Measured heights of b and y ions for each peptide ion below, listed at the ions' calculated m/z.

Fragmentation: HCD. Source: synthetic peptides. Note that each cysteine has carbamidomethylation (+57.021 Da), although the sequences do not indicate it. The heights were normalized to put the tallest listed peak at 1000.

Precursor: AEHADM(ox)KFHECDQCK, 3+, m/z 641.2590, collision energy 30
147.113(263) = y1 | 201.087(105) = b2 | 307.143(211) = y2 | 338.146(789) = b3 |
409.183(158) = b4 | 435.202(105) = y3 | 488.684(368) = y7++ | 524.210(316) = b5 |
626.266(105) = y9++ | 671.245(105) = b6 | 699.784(421) = y10++ | 710.260(263) = y5 |
744.288(316) = b12++ | 757.297(474) = y11++ | 792.816(1000) = y12++ | 799.340(105) = b7 |
808.317(158) = b13++ | 839.302(368) = y6 | 861.345(526) = y13++ | 888.332(105) = b14++ |
976.361(211) = y7

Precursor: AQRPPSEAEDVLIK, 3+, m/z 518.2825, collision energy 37
147.113(1000) = y1 | 178.606(80) = b3++ | 200.103(360) = b2 | 227.132(90) = b4++ |
260.197(930) = y2 | 275.658(100) = b5++ | 319.174(80) = b6++ | 356.204(790) = b3 |
373.281(530) = y3 | 383.696(130) = b7++ | 419.214(100) = b8++ | 453.257(250) = b4 |
472.349(450) = y4 | 483.736(50) = b9++ | 541.249(110) = b10++ | 550.795(50) = y10++ |
587.376(540) = y5 | 590.783(40) = b11++ | 599.322(90) = y11++ | 637.342(390) = b6 |
677.372(440) = y12++ | 716.419(530) = y6 | 741.402(200) = y13++ | 766.384(810) = b7 |
787.456(560) = y7 | 837.421(180) = b8 | 916.499(150) = y8 | 1003.531(130) = y9 |
1081.491(290) = b10 | 1100.583(40) = y10 | 1197.636(70) = y11

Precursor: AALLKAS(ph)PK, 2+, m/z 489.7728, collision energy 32
143.081(430) = b2 | 147.113(180) = y1 | 244.166(1000) = y2 | 256.166(910) = b3 |
305.652(50) = y5++ | 362.194(160) = y6++ | 369.250(140) = b4 | 411.164(90) = y3 |
418.736(470) = y7++ | 454.254(330) = y8++ | 482.201(220) = y4 | 497.345(30) = b5 |
568.382(40) = b6 | 610.296(750) = y5 | 723.380(860) = y6 | 735.380(30) = b7 |
832.433(10) = b8 | 836.464(350) = y7 | 907.501(60) = y8

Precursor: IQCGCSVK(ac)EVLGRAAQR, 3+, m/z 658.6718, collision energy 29
175.119(20) = y1 | 242.150(190) = b2 | 329.691(30) = y6++ | 402.181(30) = b3 |
585.341(60) = y10++ | 634.875(40) = y11++ | 678.391(120) = y12++ | 758.407(70) = y13++ |
786.917(330) = y14++ | 866.933(1000) = y15++ | 930.962(60) = y16++

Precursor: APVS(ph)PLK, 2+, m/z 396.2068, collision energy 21
147.113(50) = y1 | 169.097(70) = b2 | 268.166(10) = b3 | 357.250(40) = y3 |
360.688(1000) = y6++ | 524.248(40) = y4 | 623.316(160) = y5 | 645.301(30) = b6 |
720.369(140) = y6

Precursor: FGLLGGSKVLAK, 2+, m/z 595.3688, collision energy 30
147.113(150) = y1 | 205.097(210) = b2 | 218.150(90) = y2 | 318.181(630) = b3 |
331.234(60) = y3 | 380.240(40) = y8++ | 430.302(40) = y4 | 431.265(40) = b4 |
436.782(310) = y9++ | 493.324(200) = y10++ | 521.835(210) = y11++ | 645.429(30) = y6 |
702.451(170) = y7 | 759.472(1000) = y8 | 859.504(40) = b9 | 872.556(440) = y9 |
972.588(70) = b10 | 985.640(40) = y10 | 1042.662(30) = y11 | 1043.625(100) = b11

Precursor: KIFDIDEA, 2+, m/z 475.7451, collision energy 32
219.098(99) = y2 | 242.186(154) = b2 | 334.124(66) = y3 | 389.255(275) = b3 |
504.282(923) = b4 | 617.366(494) = b5 | 732.393(1000) = b6 | 861.435(165) = b7

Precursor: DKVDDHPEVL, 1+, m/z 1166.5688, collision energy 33
231.170(10) = y2 | 244.129(10) = b2 | 343.198(20) = b3 | 457.266(150) = y4 |
458.225(100) = b4 | 573.251(70) = b5 | 594.325(130) = y5 | 709.352(70) = y6 |
710.310(1000) = b6 | 807.363(50) = b7 | 824.378(50) = y7 | 923.447(30) = y8 |
936.406(130) = b8 | 1035.474(200) = b9 | 1051.542(60) = y9

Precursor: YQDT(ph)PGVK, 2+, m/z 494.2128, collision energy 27
147.113(140) = y1 | 246.181(30) = y2 | 292.129(530) = b2 | 303.203(20) = y3 |
400.255(680) = y4 | 407.156(80) = b3 | 412.681(110) = y7++ | 581.269(60) = y5 |
588.170(20) = b4 | 696.296(1000) = y6 | 824.355(110) = y7

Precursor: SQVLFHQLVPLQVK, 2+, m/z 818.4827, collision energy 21
147.113(120) = y1 | 216.098(100) = b2 | 246.181(120) = y2 | 315.166(150) = b3 |
374.240(60) = y3 | 428.250(120) = b4 | 487.324(30) = y4 | 531.327(50) = y9++ |
575.319(120) = b5 | 584.377(1000) = y5 | 604.861(100) = y10++ | 661.403(100) = y11++ |
683.445(140) = y6 | 695.896(100) = b12++ | 710.937(100) = y12++ | 712.378(160) = b6 |
745.430(90) = b13++ | 796.529(150) = y7 | 840.436(130) = b7 | 924.588(130) = y8 |
953.520(140) = b8 | 1052.589(940) = b9 | 1061.647(220) = y9 | 1208.715(170) = y10 |
1321.799(50) = y11 | 1390.784(70) = b12 | 1489.853(40) = b13

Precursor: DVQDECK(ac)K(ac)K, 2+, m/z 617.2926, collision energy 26
147.113(190) = y1 | 215.103(370) = b2 | 317.218(170) = y2 | 324.181(30) = y4++ |
343.161(160) = b3 | 388.702(20) = y5++ | 446.216(10) = y6++ | 458.188(80) = b4 |
487.324(160) = y3 | 510.245(760) = y7++ | 559.779(50) = y8++ | 587.231(50) = b5 |
647.354(330) = y4 | 747.261(10) = b6 | 776.397(300) = y5 | 891.424(1000) = y6 |
917.367(20) = b7 | 1019.483(530) = y7 | 1087.472(50) = b8